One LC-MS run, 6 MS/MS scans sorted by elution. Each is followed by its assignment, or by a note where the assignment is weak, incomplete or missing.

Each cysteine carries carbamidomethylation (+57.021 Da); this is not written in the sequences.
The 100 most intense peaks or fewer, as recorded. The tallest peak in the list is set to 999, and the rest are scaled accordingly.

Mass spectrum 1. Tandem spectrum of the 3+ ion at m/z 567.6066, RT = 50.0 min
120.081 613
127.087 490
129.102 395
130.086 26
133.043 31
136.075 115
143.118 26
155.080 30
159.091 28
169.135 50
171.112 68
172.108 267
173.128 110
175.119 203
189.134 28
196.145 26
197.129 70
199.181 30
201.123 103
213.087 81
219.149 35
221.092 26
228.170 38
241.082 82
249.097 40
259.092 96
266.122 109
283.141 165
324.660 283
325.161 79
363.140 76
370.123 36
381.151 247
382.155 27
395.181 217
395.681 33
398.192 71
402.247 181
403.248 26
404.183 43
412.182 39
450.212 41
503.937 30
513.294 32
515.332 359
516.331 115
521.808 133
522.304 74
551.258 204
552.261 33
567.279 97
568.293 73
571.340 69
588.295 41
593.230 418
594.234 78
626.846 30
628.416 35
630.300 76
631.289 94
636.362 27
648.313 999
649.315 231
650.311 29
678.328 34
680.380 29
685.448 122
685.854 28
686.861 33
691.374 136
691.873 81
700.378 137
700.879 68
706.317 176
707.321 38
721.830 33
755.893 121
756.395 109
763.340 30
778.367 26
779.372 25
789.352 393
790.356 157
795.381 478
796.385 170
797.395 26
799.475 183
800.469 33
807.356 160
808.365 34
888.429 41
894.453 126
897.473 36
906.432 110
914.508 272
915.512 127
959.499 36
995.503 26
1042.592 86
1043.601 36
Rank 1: HQDPDITVFPTCTR[Methyl]
Confidence: 0.85
Lower-ranked matches: nothing close
Taxon: Dreissena polymorpha; Observed mass: 1699.798 Da
Annotated peaks: 120.081 immonium F, 133.043 immonium C(cam), 172.108 y1-NH3, 173.128 int. TV-CO, 189.134 y1, 201.123 int. TV, 213.087 int. DP, 249.097 b2-NH3, 266.122 b2, 324.660 y5++, 325.161 y5++ M+1, 363.140 b3-H2O, 381.151 b3, 382.155 b3 M+1, 395.181 b7-H2O++, 395.681 b7-H2O++ M+1, 398.192 y6++, 404.183 b7++, 450.212 y3, 551.258 y4, 552.261 y4 M+1, 593.230 b5, 594.234 b5 M+1, 630.300 y5-H2O, 631.289 y5-NH3, 648.313 y5, 649.315 y5 M+1, 706.317 b6, 707.321 b6 M+1, 779.372 a7, 789.352 b7-H2O, 790.356 b7-H2O M+1, 795.381 y6, 796.385 y6 M+1, 797.395 y6 M+2, 807.356 b7, 808.365 b7 M+1, 888.429 b8-H2O, 894.453 y7, 906.432 b8, 995.503 y8

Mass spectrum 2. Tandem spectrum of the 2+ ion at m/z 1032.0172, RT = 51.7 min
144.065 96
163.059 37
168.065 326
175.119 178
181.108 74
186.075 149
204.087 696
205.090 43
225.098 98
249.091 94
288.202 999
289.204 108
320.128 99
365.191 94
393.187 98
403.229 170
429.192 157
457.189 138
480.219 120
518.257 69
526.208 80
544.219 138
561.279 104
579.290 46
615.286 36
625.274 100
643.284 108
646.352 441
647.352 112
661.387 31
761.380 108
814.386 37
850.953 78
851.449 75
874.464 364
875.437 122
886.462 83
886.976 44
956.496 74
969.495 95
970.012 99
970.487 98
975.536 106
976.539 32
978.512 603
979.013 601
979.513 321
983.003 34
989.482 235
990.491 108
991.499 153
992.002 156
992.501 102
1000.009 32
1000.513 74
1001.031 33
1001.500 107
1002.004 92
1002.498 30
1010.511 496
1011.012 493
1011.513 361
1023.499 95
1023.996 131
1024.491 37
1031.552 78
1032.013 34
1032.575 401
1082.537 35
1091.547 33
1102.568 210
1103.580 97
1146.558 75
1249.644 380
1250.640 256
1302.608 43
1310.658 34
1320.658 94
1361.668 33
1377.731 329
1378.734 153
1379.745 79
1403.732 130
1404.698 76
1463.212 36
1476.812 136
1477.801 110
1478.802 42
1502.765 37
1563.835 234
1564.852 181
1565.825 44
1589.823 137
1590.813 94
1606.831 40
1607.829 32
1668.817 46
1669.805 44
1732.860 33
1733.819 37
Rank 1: TM[Oxidation]AHSVK[Carbamyl]FIDIDKDDLR
Confidence: 0.90
Lower-ranked matches: nothing close
Observed mass: 2062.020 Da
Annotated peaks: 175.119 y1, 225.098 int. HS, 249.091 b2, 288.202 y2, 289.204 y2 M+1, 320.128 b3, 393.187 b4-CH4SO, 403.229 y3, 429.192 a4, 457.189 b4, 480.219 b5-CH4SO, 518.257 y4, 526.208 b5-H2O, 544.219 b5, 579.290 b6-CH4SO, 625.274 b6-H2O, 643.284 b6, 646.352 y5, 647.352 y5 M+1, 761.380 y6, 814.386 b7, 874.464 y7, 989.482 y8, 990.491 y8 M+1, 1000.009 p-CH4SO++, 1000.513 p-CH4SO++ M+1, 1023.499 p-NH3++, 1023.996 p-NH3++ M+1, 1024.491 p-NH3++ M+2, 1032.013 p++, 1102.568 y9, 1103.580 y9 M+1, 1249.644 y10, 1250.640 y10 M+1, 1403.732 y11-NH3, 1589.823 y13-NH3, 1606.831 y13, 1607.829 y13 M+1

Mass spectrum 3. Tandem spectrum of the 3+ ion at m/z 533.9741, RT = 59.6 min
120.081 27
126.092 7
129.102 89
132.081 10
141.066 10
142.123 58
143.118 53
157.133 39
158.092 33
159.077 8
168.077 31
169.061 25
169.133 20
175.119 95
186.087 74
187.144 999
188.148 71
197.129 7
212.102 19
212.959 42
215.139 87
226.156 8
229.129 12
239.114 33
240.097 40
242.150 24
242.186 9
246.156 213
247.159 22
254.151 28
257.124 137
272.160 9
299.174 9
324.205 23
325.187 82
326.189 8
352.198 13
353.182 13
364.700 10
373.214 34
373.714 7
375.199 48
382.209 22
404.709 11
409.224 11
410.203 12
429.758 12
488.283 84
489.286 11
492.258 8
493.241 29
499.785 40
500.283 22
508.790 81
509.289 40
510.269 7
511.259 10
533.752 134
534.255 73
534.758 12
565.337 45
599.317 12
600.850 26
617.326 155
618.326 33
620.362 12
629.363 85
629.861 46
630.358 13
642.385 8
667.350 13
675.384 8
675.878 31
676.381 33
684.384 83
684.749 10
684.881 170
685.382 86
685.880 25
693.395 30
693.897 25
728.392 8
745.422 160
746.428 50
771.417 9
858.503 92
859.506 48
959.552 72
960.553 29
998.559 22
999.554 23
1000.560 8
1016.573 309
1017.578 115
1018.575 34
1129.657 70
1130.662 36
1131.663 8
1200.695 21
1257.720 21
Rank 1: not identified
Observed mass: 1598.900 Da

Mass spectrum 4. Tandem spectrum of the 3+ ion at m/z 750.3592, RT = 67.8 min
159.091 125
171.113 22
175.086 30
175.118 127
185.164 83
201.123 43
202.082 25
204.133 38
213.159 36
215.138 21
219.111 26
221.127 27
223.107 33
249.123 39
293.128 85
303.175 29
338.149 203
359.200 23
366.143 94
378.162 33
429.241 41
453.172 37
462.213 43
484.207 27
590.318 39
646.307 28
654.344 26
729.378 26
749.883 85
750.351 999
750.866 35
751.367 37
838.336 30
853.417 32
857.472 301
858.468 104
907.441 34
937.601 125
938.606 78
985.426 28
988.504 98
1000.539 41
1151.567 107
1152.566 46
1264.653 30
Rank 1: W[Oxidation]YSPSNSFIYMPAVKEEGK
Confidence: 0.75
Lower-ranked matches: nothing close
Observed mass: 2248.056 Da
Annotated peaks: 159.091 immonium W, 171.113 int. AV, 175.086 a1, 202.082 int. SN, 204.133 y2, 338.149 a2, 366.143 b2, 429.241 y8++, 453.172 b3, 462.213 y4, 590.318 y5, 654.344 int. PAVKEE, 750.351 p+++, 838.336 b7, 857.472 y8, 858.468 y8 M+1, 988.504 y9, 1151.567 y10, 1152.566 y10 M+1, 1264.653 y11

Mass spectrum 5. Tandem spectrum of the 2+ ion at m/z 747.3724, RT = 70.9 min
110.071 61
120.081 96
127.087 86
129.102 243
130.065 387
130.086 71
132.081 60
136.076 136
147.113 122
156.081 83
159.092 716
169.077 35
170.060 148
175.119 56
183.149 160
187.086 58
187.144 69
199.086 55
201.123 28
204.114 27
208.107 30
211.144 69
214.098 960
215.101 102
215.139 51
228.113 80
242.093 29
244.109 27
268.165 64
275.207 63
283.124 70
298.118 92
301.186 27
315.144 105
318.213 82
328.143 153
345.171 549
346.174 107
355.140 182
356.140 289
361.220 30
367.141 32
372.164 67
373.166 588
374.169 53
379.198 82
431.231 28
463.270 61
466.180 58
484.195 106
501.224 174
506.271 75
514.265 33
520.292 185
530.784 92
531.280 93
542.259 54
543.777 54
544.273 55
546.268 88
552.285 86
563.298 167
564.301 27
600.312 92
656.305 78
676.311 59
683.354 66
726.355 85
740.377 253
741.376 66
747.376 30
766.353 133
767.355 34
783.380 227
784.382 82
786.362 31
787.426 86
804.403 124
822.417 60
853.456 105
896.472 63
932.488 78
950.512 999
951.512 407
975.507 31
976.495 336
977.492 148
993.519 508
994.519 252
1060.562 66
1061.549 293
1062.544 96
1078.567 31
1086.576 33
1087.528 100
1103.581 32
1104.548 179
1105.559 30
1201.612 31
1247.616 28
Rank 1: WWQPLGYGGMK[Carbamyl]K
Confidence: 0.90
Lower-ranked matches: nothing close
Taxon: Dreissena polymorpha; Observed mass: 1492.730 Da
Annotated peaks: 129.102 y1-H2O, 130.086 y1-NH3, 136.076 immonium Y, 147.113 y1, 159.092 immonium W, 268.165 int. PLG, 301.186 y2-NH3, 318.213 y2, 345.171 a2, 346.174 a2 M+1, 373.166 b2, 374.169 b2 M+1, 431.231 int. PLGY, 484.195 b3-NH3, 501.224 b3, 506.271 y4, 546.268 y5-NH3, 563.298 y5, 564.301 y5 M+1, 726.355 y6, 747.376 p++, 766.353 y7-NH3, 767.355 y7-NH3 M+1, 783.380 y7, 784.382 y7 M+1, 896.472 y8, 976.495 y9-NH3, 977.492 y9-NH3 M+1, 993.519 y9, 994.519 y9 M+1, 1104.548 y10-NH3, 1105.559 y10-NH3 M+1

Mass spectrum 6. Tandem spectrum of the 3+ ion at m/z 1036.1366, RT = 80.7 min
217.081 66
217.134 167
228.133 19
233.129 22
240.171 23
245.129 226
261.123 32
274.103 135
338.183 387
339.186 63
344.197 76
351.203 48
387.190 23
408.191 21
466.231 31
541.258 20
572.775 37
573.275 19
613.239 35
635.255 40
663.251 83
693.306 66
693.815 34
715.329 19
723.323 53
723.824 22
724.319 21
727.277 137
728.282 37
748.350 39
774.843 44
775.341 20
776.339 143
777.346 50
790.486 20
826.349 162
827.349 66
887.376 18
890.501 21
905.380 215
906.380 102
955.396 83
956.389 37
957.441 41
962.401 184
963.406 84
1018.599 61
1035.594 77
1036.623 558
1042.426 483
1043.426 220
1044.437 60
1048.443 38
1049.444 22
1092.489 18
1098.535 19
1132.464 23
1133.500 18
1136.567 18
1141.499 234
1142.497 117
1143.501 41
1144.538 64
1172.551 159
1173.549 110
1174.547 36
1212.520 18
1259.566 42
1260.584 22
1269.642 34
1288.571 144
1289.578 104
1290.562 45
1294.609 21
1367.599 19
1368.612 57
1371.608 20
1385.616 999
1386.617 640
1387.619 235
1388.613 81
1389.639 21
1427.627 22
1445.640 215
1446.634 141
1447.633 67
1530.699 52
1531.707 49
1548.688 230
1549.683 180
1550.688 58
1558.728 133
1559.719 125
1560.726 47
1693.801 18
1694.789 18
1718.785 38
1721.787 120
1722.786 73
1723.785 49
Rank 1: TM[Oxidation]H[Oxidation]GGFLEGPISEGIYPFVSEVNCDYR
Confidence: 0.75
Lower-ranked matches: nothing close
Observed mass: 3105.388 Da
Annotated peaks: 217.081 int. SE, 217.134 int. PF-CO, 233.129 int. YP-CO, 245.129 int. PF, 261.123 int. YP, 274.103 int. SEG, 338.183 y2, 339.186 y2 M+1, 344.197 int. PFV, 387.190 int. ISEG, 408.191 int. YPF, 613.239 y4, 663.251 b6, 693.306 y11++, 723.323 b14++, 723.824 b14++ M+1, 724.319 b14++ M+2, 727.277 y5, 728.282 y5 M+1, 748.350 a7, 774.843 y12++, 775.341 y12++ M+1, 776.339 b7, 777.346 b7 M+1, 826.349 y6, 827.349 y6 M+1, 887.376 b8-H2O, 905.380 b8, 906.380 b8 M+1, 955.396 y7, 962.401 b9, 963.406 b9 M+1, 1042.426 y8, 1043.426 y8 M+1, 1044.437 y8 M+2, 1092.489 y19-H2O++, 1141.499 y9, 1142.497 y9 M+1, 1143.501 y9 M+2, 1172.551 b11, 1173.549 b11 M+1, 1174.547 b11 M+2, 1259.566 b12, 1288.571 y10, 1289.578 y10 M+1, 1367.599 y11-H2O, 1368.612 y11-NH3, 1385.616 y11, 1386.617 y11 M+1, 1387.619 y11 M+2, 1388.613 y11 M+3, 1427.627 b14-H2O, 1445.640 b14, 1446.634 b14 M+1, 1447.633 b14 M+2, 1548.688 y12, 1549.683 y12 M+1, 1550.688 y12 M+2, 1558.728 b15, 1559.719 b15 M+1, 1560.726 b15 M+2, 1718.785 y14, 1721.787 b16, 1722.786 b16 M+1, 1723.785 b16 M+2

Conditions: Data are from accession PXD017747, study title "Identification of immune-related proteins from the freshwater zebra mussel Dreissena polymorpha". Source organism: Dreissena polymorpha. The proteins were cleaved with trypsin. The instrument was Q Exactive HF.